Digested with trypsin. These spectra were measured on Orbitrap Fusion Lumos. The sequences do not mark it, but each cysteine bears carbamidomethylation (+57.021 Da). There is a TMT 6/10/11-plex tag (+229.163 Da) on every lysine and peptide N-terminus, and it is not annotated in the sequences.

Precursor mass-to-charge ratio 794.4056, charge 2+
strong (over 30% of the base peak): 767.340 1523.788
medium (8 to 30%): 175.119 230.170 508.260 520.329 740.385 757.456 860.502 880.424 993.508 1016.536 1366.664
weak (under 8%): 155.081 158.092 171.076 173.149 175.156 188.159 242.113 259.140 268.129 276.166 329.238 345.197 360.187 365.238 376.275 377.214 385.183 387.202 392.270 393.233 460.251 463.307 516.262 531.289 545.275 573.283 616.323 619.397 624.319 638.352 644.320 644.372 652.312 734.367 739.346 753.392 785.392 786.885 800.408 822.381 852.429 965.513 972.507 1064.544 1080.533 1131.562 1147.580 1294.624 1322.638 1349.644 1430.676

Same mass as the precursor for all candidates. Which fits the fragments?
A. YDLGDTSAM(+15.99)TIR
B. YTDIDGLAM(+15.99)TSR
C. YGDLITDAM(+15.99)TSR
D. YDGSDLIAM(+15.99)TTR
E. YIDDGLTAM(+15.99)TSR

Candidate D: YDGSDLIAM(+15.99)TTR. b and y ions matched in the spectrum: 4 for A, 2 for B, 2 for C, 11 for D and 3 for E.

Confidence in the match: fairly high
Annotation:
| m/z | ion |
|---|---|
| 175.119 | y1 |
| 276.166 | y2 |
| 377.214 | y3 |
| 1080.533 | y10 |
| 393.233 | b1 |
| 508.260 | b2 |
| 652.312 | b4 |
| 767.340 | b5 |
| 880.424 | b6 |
| 993.508 | b7 |
| 1064.544 | b8 |
| 158.092 | y1-NH3 |
| 259.140 | y2-NH3 |
| 360.187 | y3-NH3 |
| 460.251 | y4-CH4SO |
| 531.289 | y5-CH4SO |
| 644.372 | y6-CH4SO |
| 757.456 | y7-CH4SO |
| 1016.536 | y10-CH4SO |
| 1131.562 | y11-CH4SO |
| 1147.580 | b9-CH4SO |
| 1294.624 | b10-H2O |
| 365.238 | a1 |
| 624.319 | a4 |
| 739.346 | a5 |
| 852.429 | a6 |
| 965.513 | a7 |
| 785.392 | precursor-H2O++ |
| 230.170 | intact tag |